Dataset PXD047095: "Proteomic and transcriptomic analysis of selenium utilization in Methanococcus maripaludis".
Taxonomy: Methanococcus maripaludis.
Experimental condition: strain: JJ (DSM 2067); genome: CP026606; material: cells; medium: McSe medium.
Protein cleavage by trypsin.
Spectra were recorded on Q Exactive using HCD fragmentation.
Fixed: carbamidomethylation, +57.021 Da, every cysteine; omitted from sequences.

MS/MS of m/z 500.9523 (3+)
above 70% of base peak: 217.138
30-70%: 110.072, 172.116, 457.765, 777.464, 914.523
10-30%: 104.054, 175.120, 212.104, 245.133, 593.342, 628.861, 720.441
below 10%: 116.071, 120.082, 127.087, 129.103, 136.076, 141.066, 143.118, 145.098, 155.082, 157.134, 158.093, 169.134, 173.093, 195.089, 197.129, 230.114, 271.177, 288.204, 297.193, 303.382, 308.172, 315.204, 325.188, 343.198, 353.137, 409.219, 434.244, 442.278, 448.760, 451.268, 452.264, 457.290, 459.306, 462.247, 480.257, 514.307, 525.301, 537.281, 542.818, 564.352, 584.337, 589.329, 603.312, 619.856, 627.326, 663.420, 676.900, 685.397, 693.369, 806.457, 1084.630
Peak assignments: imm. M = 104.054 | imm. H = 110.072 | imm. Y = 136.076 | int(AT-CO) = 145.098 | int(AT-H2O) = 155.082 | y1-NH3 = 158.093 | int(AT) = 173.093 | y1 = 175.120 | int(HG) = 195.089 | int(ATG-H2O) = 212.104 | a2 = 217.138 | int(ATG) = 230.114 | b2 = 245.133 | y2-NH3 = 271.177 | y2 = 288.204 | int(GIH) = 308.172 | int(IATG) = 343.198 | int(TGIH) = 409.219 | y3-NH3 = 434.244 | y3 = 451.268 | y8(2+) = 457.765 | y9(2+) = 514.307 | y10(2+) = 542.818 | y4 = 564.352 | y11-H2O(2+) = 584.337 | y11(2+) = 593.342 | y12-H2O(2+) = 619.856 | y12(2+) = 628.861 | y5 = 663.420 | y13(2+) = 685.397 | y6 = 720.441 | y7 = 777.464 | y8 = 914.523 | y10 = 1084.630
Candidate peptides:
1) MIATGIHGGVIYIR	99%
Calculated monoisotopic mass: 1499.8283 Da | Precursor error: +4.5 ppm | Matched intensity: 78% | Bonds covered: 13 of 13 | Measured neutral mass: 1499.835 Da